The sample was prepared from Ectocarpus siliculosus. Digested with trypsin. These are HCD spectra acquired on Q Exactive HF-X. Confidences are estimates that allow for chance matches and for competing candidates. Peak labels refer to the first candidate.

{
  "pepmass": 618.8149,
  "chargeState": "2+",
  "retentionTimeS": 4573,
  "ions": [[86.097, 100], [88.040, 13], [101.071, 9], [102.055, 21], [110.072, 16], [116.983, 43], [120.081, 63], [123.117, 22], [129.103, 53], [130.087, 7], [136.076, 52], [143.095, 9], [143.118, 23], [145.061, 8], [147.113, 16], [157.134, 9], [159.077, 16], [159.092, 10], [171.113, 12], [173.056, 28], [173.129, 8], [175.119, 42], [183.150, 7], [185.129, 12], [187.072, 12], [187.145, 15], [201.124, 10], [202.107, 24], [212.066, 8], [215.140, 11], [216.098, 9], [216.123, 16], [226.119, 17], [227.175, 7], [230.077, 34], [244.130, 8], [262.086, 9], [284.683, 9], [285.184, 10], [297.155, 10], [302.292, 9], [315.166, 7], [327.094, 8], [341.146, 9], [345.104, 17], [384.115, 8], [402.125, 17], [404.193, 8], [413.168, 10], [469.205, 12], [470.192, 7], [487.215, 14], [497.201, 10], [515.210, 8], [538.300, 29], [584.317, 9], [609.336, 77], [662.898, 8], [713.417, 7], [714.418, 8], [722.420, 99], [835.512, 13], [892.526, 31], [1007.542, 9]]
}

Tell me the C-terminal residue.
The residue is arginine (R).

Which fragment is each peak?
- y1 +R, 175.12
- y4 +SYL, 538.30
- y5 +A, 609.34
- y6 +L, 722.42
- y7 +L, 835.51
- y8 +G, 892.53
- b2 +N(deam)G, 173.06
- b3 +G, 230.08
- b4 +D, 345.10
- b5 +G, 402.13
- b6 +L, 515.21
- b3-H2O, 212.07
- b4-H2O, 327.09
- b5-H2O, 384.12
- b6-H2O, 497.20
- a1, 88.04
- a2, 145.06
- a6, 487.22
- GL-CO internal, 143.12
- LA-CO internal, 157.13
- AS internal, 159.08
- GL internal, 171.11
- LA internal, 185.13
- LL internal, 227.18
- imm(L/I), 86.10
- imm(Y), 136.08

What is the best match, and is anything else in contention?
N(deam)GGDGLLASYLR, probability 0.99

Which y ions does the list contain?
y1, y4, y5, y6, y7 and y8.